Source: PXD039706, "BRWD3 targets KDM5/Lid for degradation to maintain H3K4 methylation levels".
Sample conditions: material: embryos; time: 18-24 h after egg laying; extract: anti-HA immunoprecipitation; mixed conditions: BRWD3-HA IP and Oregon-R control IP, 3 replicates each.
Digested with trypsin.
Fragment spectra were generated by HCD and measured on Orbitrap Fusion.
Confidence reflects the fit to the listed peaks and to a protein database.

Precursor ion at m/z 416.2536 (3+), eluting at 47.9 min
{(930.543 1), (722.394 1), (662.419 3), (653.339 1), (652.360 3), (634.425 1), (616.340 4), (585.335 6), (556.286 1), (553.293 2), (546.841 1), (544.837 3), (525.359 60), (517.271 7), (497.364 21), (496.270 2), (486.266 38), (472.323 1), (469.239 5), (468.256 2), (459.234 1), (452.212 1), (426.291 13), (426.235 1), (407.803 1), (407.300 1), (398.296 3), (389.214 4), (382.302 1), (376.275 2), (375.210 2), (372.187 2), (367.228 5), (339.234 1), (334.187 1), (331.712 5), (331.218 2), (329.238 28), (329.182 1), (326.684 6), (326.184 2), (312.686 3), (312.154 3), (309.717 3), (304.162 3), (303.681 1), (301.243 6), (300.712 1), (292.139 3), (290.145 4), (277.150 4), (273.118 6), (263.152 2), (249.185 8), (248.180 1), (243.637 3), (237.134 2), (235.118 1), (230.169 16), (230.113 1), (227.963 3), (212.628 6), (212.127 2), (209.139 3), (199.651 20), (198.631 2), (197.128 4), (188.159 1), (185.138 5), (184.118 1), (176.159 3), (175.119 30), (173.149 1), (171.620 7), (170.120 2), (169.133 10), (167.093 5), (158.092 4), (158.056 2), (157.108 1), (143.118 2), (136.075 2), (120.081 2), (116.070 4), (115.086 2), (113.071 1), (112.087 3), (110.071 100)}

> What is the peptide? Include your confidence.
(+229.16)-VPVHVPVDR
Estimated probability: 99%

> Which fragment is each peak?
[(110.071, "imm. H"), (112.087, "imm. R-NH3"), (157.108, "y1-H2O"), (158.092, "y1-NH3"), (169.133, "int PV-CO"), (175.119, "y1"), (197.128, "int PV"), (209.139, "int VH-CO"), (230.169, "intact tag"), (237.134, "int VH"), (243.637, "y4²⁺"), (273.118, "y2-NH3"), (290.145, "y2"), (301.243, "a1"), (312.154, "int PVD"), (329.238, "b1"), (331.712, "b4²⁺"), (334.187, "int PVH"), (372.187, "y3-NH3"), (389.214, "y3"), (398.296, "a2"), (426.291, "b2"), (468.256, "y4-H2O"), (469.239, "y4-NH3"), (486.266, "y4"), (497.364, "a3"), (525.359, "b3"), (585.335, "y5"), (634.425, "a4"), (662.419, "b4"), (722.394, "y6")]

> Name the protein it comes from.
HL02234p (Vajk3, Q9V3Z9), residues 186 to 194.